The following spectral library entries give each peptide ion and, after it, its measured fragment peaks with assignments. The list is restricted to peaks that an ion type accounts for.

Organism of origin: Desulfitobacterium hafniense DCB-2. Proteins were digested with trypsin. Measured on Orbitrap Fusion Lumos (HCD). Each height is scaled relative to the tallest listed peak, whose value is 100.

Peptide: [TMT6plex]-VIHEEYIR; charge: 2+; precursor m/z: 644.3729
102.056;4 Imm-E
110.072;39 Imm-H
136.077;19 Imm-Y
158.094;7 y1-NH3
175.120;68 y1
223.157;4 internal-IH-CO
230.172;100 tag ion
249.162;9 internal-YI-CO
251.152;18 internal-IH
259.095;6 internal-EE
267.111;20 internal-HE
271.179;12 y2-NH3
277.157;4 internal-YI
288.205;7 y2
301.246;39 a1
329.242;60 b1
354.719;34 b4²⁺
378.144;10 internal-HEE-H2O
380.196;12 internal-IHE
396.155;11 internal-HEE
414.332;6 a2
419.241;70 b5²⁺
434.244;5 y3-NH3
442.327;54 b2
451.270;30 y3
500.773;18 b6²⁺
509.240;10 internal-IHEE
551.392;8 a3
559.219;9 internal-HEEY
579.386;25 b3
580.314;30 y4
708.430;23 b4
709.356;15 y5
809.478;10 a5
829.389;8 y6-NH3
837.473;29 b5
846.416;36 y6
942.474;5 y7-NH3
959.501;52 y7
972.541;12 a6
1000.536;17 b6
Posterior probability: 0.99

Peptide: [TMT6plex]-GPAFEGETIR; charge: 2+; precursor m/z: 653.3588
102.056;10 Imm-E
120.082;14 Imm-F
141.103;7 internal-PA-CO
158.094;16 y1-NH3
169.099;10 internal-PA
175.120;74 y1
187.073;7 internal-EG
187.146;18 internal-TI-CO
215.141;7 internal-TI
230.172;100 tag ion
259.199;19 a1
270.111;8 internal-GET-H2O
271.179;13 y2-NH3
277.121;7 internal-FE
287.194;31 b1
288.121;8 internal-GET
288.205;13 y2
316.168;7 internal-PAF
389.254;29 y3
427.290;16 a3
445.212;9 internal-PAFE
455.285;36 b3
574.360;21 a4
575.319;44 y5
602.355;45 b4
644.353;9 parent-H2O²⁺
703.404;14 a5
704.364;10 y6
731.398;45 b5
788.420;38 b6
851.431;15 y7
889.469;26 a7
917.464;54 b7
922.471;11 y8
990.517;11 a8
1000.501;19 b8-H2O
1018.511;31 b8
1019.522;44 y9
Posterior probability: 0.99

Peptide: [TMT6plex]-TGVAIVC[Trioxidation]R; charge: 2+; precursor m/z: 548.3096
112.088;1 Imm-R-NH3
158.094;4 y1-NH3
175.120;100 y1
230.172;12 tag ion
303.225;2 a1
326.115;42 y2
331.220;6 b1
360.247;1 a2
388.242;12 b2
425.184;11 y3
459.316;16 a3
487.312;28 b3
530.354;9 a4
538.270;2 y4
558.349;54 b4
609.308;1 y5
643.438;9 a5
671.434;30 b5
742.506;2 a6
770.502;15 b6
Posterior probability: 0.90